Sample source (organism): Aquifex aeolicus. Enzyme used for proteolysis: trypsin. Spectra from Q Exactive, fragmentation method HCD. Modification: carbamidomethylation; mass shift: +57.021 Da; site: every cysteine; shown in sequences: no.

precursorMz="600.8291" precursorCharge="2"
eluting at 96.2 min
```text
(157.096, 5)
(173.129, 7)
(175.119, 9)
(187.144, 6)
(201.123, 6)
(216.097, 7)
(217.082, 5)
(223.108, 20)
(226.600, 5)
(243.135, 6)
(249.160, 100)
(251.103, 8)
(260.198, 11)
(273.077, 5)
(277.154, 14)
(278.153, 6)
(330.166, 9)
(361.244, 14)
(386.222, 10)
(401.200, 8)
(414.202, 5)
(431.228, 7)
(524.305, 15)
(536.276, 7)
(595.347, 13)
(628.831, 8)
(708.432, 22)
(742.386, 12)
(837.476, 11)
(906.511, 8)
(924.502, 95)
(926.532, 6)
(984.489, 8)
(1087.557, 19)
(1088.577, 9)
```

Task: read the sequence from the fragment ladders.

A precursor at m/z 600.8291 with charge 2+ means a neutral mass of 1199.644 Da.

The y ladder begins at 19.018 (water plus a proton) and is read from the C-terminus:
y2 260.198: +241.180 = perhaps K + L/I (order unknown)
y3 361.244: +101.046 = T
y4 524.305: +163.061 = Y
y5 595.347: +71.042 = A
y6 708.432: +113.085 = L/I
y7 837.476: +129.044 = E
y8 924.502: +87.026 = S
y9 1087.557: +163.055 = Y
End of the y ladder to MH+: 113.09 = L/I

Sequence with mass gaps: LYSELAYT{241.180}. Any L could be I.

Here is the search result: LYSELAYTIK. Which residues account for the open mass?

The gap of 241.180 is IK, calculated 241.179.
Whole peptide: calculated 1199.644 Da, measured 1199.644.

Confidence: secure, 99%
Fragment ions: 249.160 is a2, 924.502 is y8, 708.432 is y6, 223.108 is internal YS-CO, 1087.557 is y9, 524.305 is y4, 277.154 is b2, 361.244 is y3, 595.347 is y5, 260.198 is y2, 837.476 is y7, 330.166 is internal SEL, 401.200 is internal SELA, 251.103 is internal YS, 243.135 is internal EL, 217.082 is internal SE